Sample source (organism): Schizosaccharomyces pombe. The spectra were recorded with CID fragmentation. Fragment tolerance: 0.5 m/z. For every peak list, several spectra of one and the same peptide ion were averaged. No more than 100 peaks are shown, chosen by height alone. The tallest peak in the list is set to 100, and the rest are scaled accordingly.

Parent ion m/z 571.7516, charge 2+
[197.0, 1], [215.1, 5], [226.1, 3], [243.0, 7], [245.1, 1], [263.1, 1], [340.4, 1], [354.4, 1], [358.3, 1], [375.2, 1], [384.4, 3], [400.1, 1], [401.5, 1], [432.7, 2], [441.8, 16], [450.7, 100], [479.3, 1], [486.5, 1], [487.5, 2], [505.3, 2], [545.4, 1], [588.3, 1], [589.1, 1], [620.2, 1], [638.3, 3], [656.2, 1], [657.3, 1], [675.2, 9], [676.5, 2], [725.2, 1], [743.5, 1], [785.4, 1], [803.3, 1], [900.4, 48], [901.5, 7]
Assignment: LEPQSTSHED
Certainty: 99%
Mods: none
Molecular formula: C46H71N13O21
Taxon: Schizosaccharomyces pombe
Residues the ladder does not order: L1-E2, P3-Q4, S5-D10
Fragment ions: 215.1 (a(2)), 226.1 (b(2)-NH3), 243.0 (b(2)), 441.8 (y(8)-H2O^2+), 450.7 (y(8)^2+), 638.3 (b(6)-H2O), 675.2 (y(6)), 900.4 (y(8)), 901.5 (y(8) isotope)